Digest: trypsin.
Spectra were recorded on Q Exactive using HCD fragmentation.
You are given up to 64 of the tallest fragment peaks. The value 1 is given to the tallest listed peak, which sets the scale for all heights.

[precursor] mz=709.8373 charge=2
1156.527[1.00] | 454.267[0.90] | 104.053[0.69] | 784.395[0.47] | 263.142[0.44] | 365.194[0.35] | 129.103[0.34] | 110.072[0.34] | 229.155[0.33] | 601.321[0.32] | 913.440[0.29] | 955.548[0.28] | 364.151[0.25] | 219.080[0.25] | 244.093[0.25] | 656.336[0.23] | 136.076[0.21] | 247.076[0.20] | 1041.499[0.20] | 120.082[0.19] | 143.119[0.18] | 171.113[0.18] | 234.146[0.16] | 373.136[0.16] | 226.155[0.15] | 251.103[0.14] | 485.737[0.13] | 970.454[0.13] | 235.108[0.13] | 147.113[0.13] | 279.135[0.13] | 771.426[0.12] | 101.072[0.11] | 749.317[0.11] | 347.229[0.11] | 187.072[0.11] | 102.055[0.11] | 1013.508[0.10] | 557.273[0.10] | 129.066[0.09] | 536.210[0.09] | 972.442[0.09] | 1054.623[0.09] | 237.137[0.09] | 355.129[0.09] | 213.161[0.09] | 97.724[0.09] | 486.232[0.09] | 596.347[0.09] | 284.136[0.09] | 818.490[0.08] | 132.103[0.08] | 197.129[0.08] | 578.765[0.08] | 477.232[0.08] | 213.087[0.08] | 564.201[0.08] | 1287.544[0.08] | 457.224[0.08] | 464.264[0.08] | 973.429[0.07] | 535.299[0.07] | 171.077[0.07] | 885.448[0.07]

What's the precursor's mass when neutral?
That works out to 1417.660 Da: (m/z − 1.00728) × 2.

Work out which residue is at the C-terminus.
L/I = leucine or isoleucine.

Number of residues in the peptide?
Its length is 13 residues.

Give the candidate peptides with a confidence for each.
AVDRDVQEGADML
Confidence: 99%
Could also be: none in contention

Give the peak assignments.
imm(Q) 101.072; imm(E) 102.055; imm(M) 104.053; y1 132.103; a2 143.119; b2 171.113; internal GAD 244.093; y2 263.142; internal EGAD 373.136; b8²⁺ 457.224; b9²⁺ 485.737; internal VDRD 486.232; b5 557.273; b11²⁺ 578.765; b6 656.336; b7 784.395; a8 885.448; b8 913.440; b9 970.454; a10 1013.508; b10 1041.499; b11 1156.527

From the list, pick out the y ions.
y1 and y2.

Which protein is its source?
Delta-aminolevulinic acid dehydratase (NEMVEDRAFT_v1g171543, A7SKC3), residues 239 to 251.

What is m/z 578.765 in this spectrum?
The peak at m/z 578.765 is b11²⁺: the first 11 residues (AVDRDVQEGAD), charge 2+.